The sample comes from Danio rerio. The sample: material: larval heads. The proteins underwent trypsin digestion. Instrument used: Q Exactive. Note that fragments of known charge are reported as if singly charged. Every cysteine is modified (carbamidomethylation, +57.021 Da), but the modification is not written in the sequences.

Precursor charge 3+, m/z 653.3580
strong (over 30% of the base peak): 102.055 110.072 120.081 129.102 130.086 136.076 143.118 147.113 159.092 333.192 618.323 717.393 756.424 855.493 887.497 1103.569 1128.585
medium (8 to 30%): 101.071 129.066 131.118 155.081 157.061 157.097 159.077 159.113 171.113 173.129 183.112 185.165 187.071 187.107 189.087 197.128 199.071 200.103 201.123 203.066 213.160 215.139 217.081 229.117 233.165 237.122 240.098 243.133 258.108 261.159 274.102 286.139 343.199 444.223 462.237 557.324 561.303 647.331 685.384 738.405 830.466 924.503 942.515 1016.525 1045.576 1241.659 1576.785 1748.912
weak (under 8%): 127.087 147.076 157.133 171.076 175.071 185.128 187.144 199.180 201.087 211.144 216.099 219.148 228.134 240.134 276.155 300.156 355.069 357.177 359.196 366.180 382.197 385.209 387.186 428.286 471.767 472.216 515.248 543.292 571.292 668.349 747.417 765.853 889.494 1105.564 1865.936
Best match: KLSVEQAVSEGIVGVEWK - 0.99
Modifications: none; Chemical formula: C88H144N22O28; Theoretical neutral mass: 1957.0520 Da; Precursor mass error: +0.1 ppm; Share of listed intensity explained: 71%; Cleavages seen: 14 of 17; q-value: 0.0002; Protein: Epiplakin isoform X1 (eppk1, A0AC58HX54); Species: Danio rerio; Neutral mass: 1957.052 Da; Order not shown by the fragments: K1-V4
Annotated peaks: Q immonium = 101.071, E immonium = 102.055, y1-H2O = 129.102, y1-NH3 = 130.086, internal AV-CO = 143.118, y1 = 147.113, internal VG = 157.097, internal EG-CO = 159.077, W immonium = 159.092, internal SV-CO = 159.113, internal AV = 171.113, internal LS-CO = 173.129, internal LS-H2O = 183.112, internal IV-CO = 185.165, internal EG = 187.071, internal SV = 187.107, internal SE-CO = 189.087, internal SE-H2O = 199.071, internal QA = 200.103, internal LS = 201.123, internal IV = 213.160, internal SE = 217.081, internal VE = 229.117, internal EQ-H2O = 240.098, internal EQ = 258.108, internal SEG = 274.102, internal GVE = 286.139, internal EGI = 300.156, y2 = 333.192, b6(2+) = 343.199, internal VEQ = 357.177, y6(2+) = 359.196, internal VGVE = 385.209, internal AVSE = 387.186, b4 = 428.286, y3-H2O = 444.223, y3 = 462.237, b9(2+) = 471.767, internal GVEW = 472.216, y4-H2O = 543.292, b5 = 557.324, y4 = 561.303, y5 = 618.323, b6 = 685.384, y6 = 717.393, b7-H2O = 738.405, b7 = 756.424, y7 = 830.466, b8 = 855.493, y8 = 887.497, b9-H2O = 924.503, b9 = 942.515, y9 = 1016.525, y10 = 1103.569, b11 = 1128.585, b12 = 1241.659